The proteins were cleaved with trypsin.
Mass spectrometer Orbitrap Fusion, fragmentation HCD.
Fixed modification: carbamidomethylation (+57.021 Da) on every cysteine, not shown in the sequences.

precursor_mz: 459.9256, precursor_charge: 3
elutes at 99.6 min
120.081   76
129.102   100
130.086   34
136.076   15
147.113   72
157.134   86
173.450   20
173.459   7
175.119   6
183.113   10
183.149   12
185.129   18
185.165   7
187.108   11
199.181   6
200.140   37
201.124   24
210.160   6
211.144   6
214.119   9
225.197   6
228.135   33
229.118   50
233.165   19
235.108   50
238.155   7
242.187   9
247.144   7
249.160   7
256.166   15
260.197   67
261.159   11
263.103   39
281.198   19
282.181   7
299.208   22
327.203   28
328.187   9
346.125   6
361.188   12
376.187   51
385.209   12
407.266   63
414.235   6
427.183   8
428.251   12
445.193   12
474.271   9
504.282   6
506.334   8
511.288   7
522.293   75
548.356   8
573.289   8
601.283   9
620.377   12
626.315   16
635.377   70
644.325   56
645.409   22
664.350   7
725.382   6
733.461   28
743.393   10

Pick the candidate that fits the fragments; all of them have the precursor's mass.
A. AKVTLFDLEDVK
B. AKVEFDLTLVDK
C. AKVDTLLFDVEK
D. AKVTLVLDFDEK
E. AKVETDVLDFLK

Chosen: E (AKVETDVLDFLK).

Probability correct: 99%
Identified fragments:
147.113 y1+
260.197 y2+
407.266 y3+
522.293 y4+
635.377 y5+
200.140 b2+
299.208 b3+
428.251 b4+
644.325 b6+
743.393 b7+
129.102 y1-H2O+
130.086 y1-NH3+
242.187 y2-H2O+
504.282 y4-H2O+
183.113 b2-NH3+
281.198 b3-H2O+
282.181 b3-NH3+
511.288 b5-H2O+
626.315 b6-H2O+
725.382 b7-H2O+
201.124 internal VE-CO
229.118 internal VE
233.165 internal FL-CO
235.108 internal DF-CO
261.159 internal FL
263.103 internal DF
328.187 internal DVL
346.125 internal ETD
376.187 internal LDF
445.193 internal VETD
120.081 imm(F)